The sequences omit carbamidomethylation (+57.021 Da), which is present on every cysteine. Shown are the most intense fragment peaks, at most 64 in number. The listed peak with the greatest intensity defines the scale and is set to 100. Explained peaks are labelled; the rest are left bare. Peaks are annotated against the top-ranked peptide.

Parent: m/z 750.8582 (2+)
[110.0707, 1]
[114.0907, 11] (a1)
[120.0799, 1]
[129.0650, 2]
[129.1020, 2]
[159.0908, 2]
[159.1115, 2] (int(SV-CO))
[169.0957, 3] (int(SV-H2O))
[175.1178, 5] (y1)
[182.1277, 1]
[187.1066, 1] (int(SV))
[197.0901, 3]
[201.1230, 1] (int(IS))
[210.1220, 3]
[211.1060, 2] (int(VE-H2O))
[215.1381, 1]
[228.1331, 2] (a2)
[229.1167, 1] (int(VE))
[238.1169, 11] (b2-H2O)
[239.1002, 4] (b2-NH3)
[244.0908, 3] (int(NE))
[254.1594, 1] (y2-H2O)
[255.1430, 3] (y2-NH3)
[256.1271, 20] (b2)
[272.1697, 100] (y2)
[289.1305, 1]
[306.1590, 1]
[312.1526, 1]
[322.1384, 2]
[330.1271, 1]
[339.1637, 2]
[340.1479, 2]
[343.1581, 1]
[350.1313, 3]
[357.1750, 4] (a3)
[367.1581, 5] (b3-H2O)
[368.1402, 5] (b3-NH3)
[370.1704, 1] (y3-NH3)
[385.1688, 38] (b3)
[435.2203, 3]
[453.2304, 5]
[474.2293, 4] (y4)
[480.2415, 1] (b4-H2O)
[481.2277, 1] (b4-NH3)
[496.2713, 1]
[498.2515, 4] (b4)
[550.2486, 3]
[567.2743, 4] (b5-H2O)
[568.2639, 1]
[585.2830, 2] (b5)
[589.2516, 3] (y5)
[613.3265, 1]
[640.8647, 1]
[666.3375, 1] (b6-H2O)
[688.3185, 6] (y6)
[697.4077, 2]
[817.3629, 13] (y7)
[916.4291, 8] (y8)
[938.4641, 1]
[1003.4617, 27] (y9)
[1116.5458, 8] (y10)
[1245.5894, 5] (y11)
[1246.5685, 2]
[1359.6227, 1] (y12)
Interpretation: [+42.0106]-VNEISVEVDSDPR
Confidence: moderate

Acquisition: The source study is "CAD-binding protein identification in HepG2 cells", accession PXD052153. Source organism: Homo sapiens. Sample conditions: strain: HepG2; material: cell lysate; genotype: stable expression of FLAG-tagged CAD; treatment: pull-down with bait FLAG-CAD; extract: anti-FLAG M2 affinity purification, on-bead tryptic digest. Peptides were produced with trypsin as the protease. Mass spectrometer: Q Exactive. Fragmentation method: HCD.